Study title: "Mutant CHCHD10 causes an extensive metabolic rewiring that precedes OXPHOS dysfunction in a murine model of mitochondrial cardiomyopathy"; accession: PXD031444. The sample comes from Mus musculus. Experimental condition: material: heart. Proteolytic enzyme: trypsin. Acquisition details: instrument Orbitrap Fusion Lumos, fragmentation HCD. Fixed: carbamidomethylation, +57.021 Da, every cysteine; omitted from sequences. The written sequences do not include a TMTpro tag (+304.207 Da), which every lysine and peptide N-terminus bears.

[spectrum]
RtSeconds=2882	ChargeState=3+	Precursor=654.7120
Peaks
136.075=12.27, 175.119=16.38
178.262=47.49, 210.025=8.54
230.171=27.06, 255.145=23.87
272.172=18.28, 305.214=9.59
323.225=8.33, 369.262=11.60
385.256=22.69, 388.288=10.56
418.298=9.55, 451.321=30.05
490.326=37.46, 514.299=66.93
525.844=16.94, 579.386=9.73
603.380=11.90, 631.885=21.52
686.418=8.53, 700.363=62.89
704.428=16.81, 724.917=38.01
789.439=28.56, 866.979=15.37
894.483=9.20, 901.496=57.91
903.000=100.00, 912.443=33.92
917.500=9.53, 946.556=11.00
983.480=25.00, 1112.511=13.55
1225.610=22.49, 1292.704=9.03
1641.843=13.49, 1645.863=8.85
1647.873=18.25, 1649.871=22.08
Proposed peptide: KLEAPDADELPR - very high
Modified residues: only the fixed ones
Precursor mass error: +3.2 ppm
Cleavages seen: 8 of 11
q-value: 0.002
Protein: Aconitate hydratase, mitochondrial (Aco2, Q99KI0)
Protein's organism: Mus musculus
Observed mass: 1961.114 Da
Specificity: one end was not made by the enzyme
Order not shown by the fragments: L2-E3, P5-D6, A7-D8
Peak annotations: 514.299 y4, 700.363 y6, 724.917 b8^2, 490.326 b3^2, 912.443 y8, 789.439 b9^2, 983.480 y9, 255.145 y2-17, 385.256 y3, 1225.610 y11, 631.885 b6^2, 272.172 y2, 525.844 b4^2, 175.119 y1, 369.262 b1^2, 305.214 cleaved tag